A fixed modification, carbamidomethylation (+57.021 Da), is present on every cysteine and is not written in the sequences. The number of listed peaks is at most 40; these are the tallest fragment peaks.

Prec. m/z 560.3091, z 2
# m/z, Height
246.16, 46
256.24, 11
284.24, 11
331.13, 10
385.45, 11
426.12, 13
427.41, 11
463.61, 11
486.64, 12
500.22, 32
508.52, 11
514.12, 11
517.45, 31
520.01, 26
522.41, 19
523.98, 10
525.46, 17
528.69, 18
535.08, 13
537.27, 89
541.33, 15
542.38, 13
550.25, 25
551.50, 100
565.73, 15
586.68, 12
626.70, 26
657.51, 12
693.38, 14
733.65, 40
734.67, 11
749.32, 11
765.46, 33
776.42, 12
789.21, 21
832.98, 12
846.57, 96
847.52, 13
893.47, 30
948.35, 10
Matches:
1) ILQTVGFDAR	0.98
PTMs: none
Chemical formula: C50H82N14O15
Calculated mass: 1118.6084 Da
Precursor mass error: -4.2 ppm
Matched intensity: 24%
Backbone bonds with an ion: 4 of 9
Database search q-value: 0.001
From protein: Cytochrome c oxidase subunit (M408DRAFT_16993, A0A0C3AP36)
Location: 14-23
Order not shown by the fragments: T4-G6, F7-D8, A9-R10
Fragment matches:
246.16: y2+
508.52: y4+
765.46: y7+
893.47: y8+
551.50: parent-H2O++

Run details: Biological source: Serendipita vermifera MAFF 305830. Conditions of this sample: method: 2D LC-MS/MS, LTQ Orbitrap. Proteins were digested with trypsin. Fragment m/z values are accurate only to about 0.5.